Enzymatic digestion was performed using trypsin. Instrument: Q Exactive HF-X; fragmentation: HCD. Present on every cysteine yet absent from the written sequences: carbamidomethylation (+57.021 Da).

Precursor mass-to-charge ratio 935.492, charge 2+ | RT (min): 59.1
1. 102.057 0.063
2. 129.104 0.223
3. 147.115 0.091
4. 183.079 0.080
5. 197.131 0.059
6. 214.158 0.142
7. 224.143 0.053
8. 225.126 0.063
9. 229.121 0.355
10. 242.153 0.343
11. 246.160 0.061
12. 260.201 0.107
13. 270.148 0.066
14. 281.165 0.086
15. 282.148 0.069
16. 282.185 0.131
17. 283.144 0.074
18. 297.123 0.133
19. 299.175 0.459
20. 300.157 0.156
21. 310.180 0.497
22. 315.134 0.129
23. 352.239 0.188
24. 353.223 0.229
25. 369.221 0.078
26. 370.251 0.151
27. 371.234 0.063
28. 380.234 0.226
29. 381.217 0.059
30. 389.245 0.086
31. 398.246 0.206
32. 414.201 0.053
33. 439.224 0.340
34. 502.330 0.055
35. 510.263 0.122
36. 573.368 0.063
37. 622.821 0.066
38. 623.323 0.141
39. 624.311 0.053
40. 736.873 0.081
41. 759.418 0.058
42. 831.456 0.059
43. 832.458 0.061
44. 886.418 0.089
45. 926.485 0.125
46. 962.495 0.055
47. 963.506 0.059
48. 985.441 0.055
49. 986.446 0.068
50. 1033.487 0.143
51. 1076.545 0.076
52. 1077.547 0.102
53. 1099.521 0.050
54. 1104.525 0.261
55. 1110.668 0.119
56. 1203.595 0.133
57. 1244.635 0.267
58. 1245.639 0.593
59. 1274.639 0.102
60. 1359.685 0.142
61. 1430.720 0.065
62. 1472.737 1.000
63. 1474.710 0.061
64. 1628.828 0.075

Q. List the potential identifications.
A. QLGVPTAVAFSNYFEAR (99%)

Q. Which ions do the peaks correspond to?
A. Imm-E 102.06 | a2 214.16 | b2-H2O 224.14 | b2-NH3 225.13 | b2 242.15 | y2 246.16 | internal-PTA 270.15 | b3-H2O 281.17 | b3-NH3 282.15 | b3 299.18 | internal-VPTA 369.22 | a4 370.25 | b4-H2O 380.23 | b4-NH3 381.22 | b4 398.25 | y13^2 736.87 | y7 886.42 | prec-H2O^2 926.49 | y8 1033.49 | y9 1104.53 | y10 1203.60 | y11 1274.64 | y13 1472.74 | y15 1628.83

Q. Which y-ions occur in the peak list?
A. y2, y7, y8, y9, y10, y11, y13 and y15.